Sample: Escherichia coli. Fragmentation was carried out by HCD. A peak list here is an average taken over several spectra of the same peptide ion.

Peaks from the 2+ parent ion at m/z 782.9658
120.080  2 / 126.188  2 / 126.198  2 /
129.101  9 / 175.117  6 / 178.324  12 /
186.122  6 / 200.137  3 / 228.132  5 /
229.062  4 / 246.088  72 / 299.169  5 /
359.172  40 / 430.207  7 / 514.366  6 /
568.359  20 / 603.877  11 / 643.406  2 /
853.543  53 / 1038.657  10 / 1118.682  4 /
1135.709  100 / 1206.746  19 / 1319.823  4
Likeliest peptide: MNIAPGKPLELLLR
Confidence in the match: near certain
Close rivals: none close
Matched intensity: 93% | Bonds covered: 8 of 13 | Species: Escherichia coli
Peak labels: y1+ at 175.117, int. GK at 186.122, int. NI-CO at 200.137, int. NI at 228.132, b2-NH3+ at 229.062, b2+ at 246.088, int. NIA at 299.169, b3+ at 359.172, b4+ at 430.207, y4+ at 514.366, y10++ at 568.359, y11++ at 603.877, y5+ at 643.406, y7+ at 853.543, y9+ at 1038.657, y10-NH3+ at 1118.682, y10+ at 1135.709, y11+ at 1206.746, y12+ at 1319.823